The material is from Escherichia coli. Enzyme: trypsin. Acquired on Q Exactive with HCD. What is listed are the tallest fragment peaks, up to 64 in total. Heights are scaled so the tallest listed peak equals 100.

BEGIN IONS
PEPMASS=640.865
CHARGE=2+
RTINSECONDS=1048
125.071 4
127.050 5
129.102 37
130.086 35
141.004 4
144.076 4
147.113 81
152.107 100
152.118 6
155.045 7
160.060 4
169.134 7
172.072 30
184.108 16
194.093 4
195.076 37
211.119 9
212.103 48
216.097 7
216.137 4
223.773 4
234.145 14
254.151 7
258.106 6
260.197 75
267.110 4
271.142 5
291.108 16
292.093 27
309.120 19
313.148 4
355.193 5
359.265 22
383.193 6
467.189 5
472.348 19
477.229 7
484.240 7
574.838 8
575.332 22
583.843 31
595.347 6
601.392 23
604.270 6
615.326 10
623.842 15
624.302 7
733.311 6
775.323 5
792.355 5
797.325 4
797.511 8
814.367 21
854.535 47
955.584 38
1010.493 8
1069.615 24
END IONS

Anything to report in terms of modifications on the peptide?
Modified: yes (crotonylation on K6).

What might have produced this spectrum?
NPNTGK[+68.0262]EIVIK, probability 99%

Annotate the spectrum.
y1 = 147.113, y2 = 260.197, y3 = 359.265, y4 = 472.348, y5 = 601.392, y6 = 797.511, y7 = 854.535, y8 = 955.584, y10^2 = 583.843, b2 = 212.103, y1-H2O = 129.102, y1-NH3 = 130.086, y10-H2O^2 = 574.838, y10-NH3^2 = 575.332, b2-H2O = 194.093, b2-NH3 = 195.076, b3-NH3 = 309.120, b5-NH3 = 467.189, b7-NH3 = 792.355, a2 = 184.108, internal NT = 216.097, internal GK[+68.0262] = 254.151, internal PNT = 313.148, internal GK[+68.0262]E = 383.193, internal TGK[+68.0262]E = 484.240

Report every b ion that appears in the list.
b2.

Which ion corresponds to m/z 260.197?
m/z 260.197 represents y2, namely the last 2 residues (IK), charge 1+.

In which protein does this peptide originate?
Isocitrate dehydrogenase [NADP] (icd, P08200), residues 268 to 278.